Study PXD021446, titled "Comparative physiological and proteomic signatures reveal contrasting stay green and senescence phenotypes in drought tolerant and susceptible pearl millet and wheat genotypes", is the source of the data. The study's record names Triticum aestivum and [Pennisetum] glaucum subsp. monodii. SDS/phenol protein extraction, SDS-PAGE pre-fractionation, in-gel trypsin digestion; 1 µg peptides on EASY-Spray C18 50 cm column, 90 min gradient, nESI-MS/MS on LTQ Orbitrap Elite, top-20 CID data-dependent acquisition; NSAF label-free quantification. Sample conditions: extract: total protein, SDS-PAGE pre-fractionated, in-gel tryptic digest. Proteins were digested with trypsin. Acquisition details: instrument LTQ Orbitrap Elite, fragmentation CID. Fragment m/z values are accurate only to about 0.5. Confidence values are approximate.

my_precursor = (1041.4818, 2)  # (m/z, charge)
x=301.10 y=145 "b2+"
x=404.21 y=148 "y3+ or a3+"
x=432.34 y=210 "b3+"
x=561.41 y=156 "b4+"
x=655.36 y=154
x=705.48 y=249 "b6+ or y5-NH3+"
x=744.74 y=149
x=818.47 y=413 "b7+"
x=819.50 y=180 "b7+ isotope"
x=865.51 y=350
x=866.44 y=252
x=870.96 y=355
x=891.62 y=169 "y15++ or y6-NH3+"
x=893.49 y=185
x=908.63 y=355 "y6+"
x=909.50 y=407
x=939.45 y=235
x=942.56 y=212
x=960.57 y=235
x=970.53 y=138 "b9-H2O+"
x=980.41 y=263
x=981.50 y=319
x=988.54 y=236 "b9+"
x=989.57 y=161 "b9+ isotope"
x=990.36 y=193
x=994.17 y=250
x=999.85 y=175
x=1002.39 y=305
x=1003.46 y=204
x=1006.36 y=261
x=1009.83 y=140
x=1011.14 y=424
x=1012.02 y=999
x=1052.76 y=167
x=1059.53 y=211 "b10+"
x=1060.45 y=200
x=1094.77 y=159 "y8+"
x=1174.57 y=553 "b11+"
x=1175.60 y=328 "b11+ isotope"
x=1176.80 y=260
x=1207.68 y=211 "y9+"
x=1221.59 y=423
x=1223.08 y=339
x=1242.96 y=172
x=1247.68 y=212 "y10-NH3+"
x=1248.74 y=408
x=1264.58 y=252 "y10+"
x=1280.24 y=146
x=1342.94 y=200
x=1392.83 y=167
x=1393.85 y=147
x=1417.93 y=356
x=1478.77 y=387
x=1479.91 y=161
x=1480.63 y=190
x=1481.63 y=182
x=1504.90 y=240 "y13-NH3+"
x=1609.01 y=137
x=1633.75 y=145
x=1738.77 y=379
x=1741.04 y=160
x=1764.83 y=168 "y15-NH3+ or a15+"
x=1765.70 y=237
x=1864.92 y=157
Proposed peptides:
1. YHMESGLGLADWFK[Carbamyl]NDR (0.85)
PTMs: carbamylation on K14
Formula: C92H132N26O28S
Monoisotopic mass: 2080.9425 Da
Precursor error: +3.1 ppm
Bonds covered: 8 of 16
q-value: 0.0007
Precursor neutral mass: 2080.949 Da
Order not fixed by the main ion series: Y1-H2, S5-L7, W12-R17